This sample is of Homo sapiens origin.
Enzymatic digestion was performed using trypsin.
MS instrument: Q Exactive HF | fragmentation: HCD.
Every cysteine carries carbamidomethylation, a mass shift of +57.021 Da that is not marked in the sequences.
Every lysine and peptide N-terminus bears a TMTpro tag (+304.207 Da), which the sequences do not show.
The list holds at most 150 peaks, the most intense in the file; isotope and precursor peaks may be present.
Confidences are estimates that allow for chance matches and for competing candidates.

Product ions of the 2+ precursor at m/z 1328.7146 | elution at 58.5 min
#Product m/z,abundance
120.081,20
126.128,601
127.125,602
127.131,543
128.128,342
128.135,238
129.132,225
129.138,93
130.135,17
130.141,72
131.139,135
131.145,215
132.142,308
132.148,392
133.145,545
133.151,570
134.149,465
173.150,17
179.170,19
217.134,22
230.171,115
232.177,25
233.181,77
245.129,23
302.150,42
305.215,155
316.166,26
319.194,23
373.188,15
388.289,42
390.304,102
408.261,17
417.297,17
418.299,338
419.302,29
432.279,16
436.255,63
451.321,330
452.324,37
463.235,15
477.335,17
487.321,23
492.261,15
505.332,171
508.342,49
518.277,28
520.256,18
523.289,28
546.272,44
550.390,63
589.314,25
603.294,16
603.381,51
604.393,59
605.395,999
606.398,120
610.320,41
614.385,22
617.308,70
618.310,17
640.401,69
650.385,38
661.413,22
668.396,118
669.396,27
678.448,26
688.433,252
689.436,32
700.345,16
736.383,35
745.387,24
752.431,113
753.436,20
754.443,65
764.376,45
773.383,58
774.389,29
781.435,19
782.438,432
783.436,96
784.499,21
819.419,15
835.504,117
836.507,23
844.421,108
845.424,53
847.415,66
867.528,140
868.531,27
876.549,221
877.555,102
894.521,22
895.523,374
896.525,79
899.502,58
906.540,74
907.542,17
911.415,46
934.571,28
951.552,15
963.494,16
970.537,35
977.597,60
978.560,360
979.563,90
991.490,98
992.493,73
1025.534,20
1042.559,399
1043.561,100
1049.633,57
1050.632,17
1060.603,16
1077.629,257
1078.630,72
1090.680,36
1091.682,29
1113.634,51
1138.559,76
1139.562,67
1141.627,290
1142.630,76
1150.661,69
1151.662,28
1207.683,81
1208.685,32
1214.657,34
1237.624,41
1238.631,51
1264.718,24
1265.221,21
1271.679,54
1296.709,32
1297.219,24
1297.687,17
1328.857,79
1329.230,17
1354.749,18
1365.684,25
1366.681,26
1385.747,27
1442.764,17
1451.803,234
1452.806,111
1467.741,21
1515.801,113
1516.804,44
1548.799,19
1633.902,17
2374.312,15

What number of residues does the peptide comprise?
The peptide has 18 residues.

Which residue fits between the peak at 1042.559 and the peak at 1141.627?
Difference 99.068, in line with valine (V) (residue mass 99.068).

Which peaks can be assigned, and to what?
| m/z | ion |
|---|---|
| 451.321 | y1 +K |
| 508.342 | y2 +G |
| 605.395 | y3 +P |
| 752.431 | y4 +M(ox) |
| 899.502 | y5 +F |
| 970.537 | y6 +A |
| 1214.657 | y8 +PF |
| 1271.679 | y9 +G |
| 1515.801 | y11 +PF |
| 418.299 | b1 +L |
| 505.332 | b2 +S |
| 668.396 | b3 +Y |
| 782.438 | b4 +N |
| 895.523 | b5 +I |
| 1042.559 | b6 +M(ox) |
| 1141.627 | b7 +V |
| 1385.747 | b9 +PF |
| 1442.764 | b10 +G |
| 688.433 | y4-CH4SO |
| 835.504 | y5-CH4SO |
| 906.540 | y6-CH4SO |
| 1150.661 | y8-CH4SO |
| 1207.683 | y9-CH4SO |
| 1354.749 | y10-CH4SO |
| 1451.803 | y11-CH4SO |
| 487.321 | b2-H2O |
| 650.385 | b3-H2O |
| 978.560 | b6-CH4SO |
| 1025.534 | b6-NH3 |
| 1077.629 | b7-CH4SO |
| 390.304 | a1 |
| 477.335 | a2 |
| 640.401 | a3 |
| 754.443 | a4 |
| 867.528 | a5 |
| 1113.634 | a7 |
| 1296.709 | prec-CH4SO++ |
| 217.134 | internal-PF-CO |
| 245.129 | internal-PF |
| 302.150 | internal-PFG |
| 316.166 | internal-PFA |
| 373.188 | internal-GPFA |
| 463.235 | internal-PFAF |
| 546.272 | internal-PFGPF |
| 617.308 | internal-PFGPFA |
| 120.081 | immonium F |
| 305.215 | whole tag |
| 126.128 | reporter |
| 127.125 | reporter |
| 127.131 | reporter |
| 128.128 | reporter |
| 128.135 | reporter |
| 129.132 | reporter |
| 129.138 | reporter |
| 130.135 | reporter |
| 130.141 | reporter |
| 131.139 | reporter |
| 131.145 | reporter |
| 132.142 | reporter |
| 132.148 | reporter |
| 133.145 | reporter |
| 133.151 | reporter |
| 134.149 | reporter |
| 419.302 | b1 M+1 |
| 452.324 | y1 M+1 |
| 606.398 | y3 M+1 |
| 618.310 | internal-PFGPFA M+1 |
| 669.396 | b3 M+1 |
| 689.436 | y4-CH4SO M+1 |
| 753.436 | y4 M+1 |
| 783.436 | b4 M+1 |
| 836.507 | y5-CH4SO M+1 |
| 868.531 | a5 M+1 |
| 896.525 | b5 M+1 |
| 907.542 | y6-CH4SO M+1 |
| 979.563 | b6-CH4SO M+1 |
| 1043.561 | b6 M+1 |
| 1078.630 | b7-CH4SO M+1 |
| 1142.630 | b7 M+1 |
| 1151.662 | y8-CH4SO M+1 |
| 1208.685 | y9-CH4SO M+1 |
| 1297.219 | prec-CH4SO++ M+1 |
| 1452.806 | y11-CH4SO M+1 |
| 1516.804 | y11 M+1 |

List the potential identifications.
LSYNIM(ox)VPFGPFAFM(ox)PGK
Estimated confidence: 0.99